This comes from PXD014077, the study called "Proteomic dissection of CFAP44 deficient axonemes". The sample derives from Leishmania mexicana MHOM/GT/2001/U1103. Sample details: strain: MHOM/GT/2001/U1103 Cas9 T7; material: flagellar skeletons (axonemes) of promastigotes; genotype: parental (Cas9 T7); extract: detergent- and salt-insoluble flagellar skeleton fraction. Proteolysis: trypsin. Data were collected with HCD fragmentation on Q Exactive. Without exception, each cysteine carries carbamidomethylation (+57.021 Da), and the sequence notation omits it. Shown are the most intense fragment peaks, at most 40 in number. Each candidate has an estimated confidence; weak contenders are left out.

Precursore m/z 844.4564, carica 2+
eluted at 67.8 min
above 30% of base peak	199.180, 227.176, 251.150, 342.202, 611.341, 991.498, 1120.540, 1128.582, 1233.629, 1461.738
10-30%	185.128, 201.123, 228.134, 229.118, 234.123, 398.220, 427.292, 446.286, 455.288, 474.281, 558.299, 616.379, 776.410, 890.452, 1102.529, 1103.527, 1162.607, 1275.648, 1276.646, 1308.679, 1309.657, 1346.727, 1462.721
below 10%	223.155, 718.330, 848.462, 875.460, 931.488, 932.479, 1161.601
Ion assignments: 199.180 a2 | 201.123 int. ID-CO | 227.176 b2 | 228.134 int. NL | 229.118 int. ID | 342.202 b3 | 427.292 a4 | 455.288 b4 | 616.379 y5 | 776.410 y6 | 890.452 y7 | 991.498 y8 | 1102.529 y9-H2O | 1103.527 y9-NH3 | 1120.540 y9 | 1233.629 y10 | 1461.738 y12
Candidates, best first:
1. LIDLLETNCTNLLR: 99%
Chemical formula: C72H126N20O24S; Calculated mass: 1686.8975 Da; Precursor error: +0.5 ppm; Explained intensity: 61%; Backbone bonds with an ion: 8 of 13; Species: Leishmania mexicana; Measured neutral mass: 1686.898 Da; Order taken from the database: T10-R14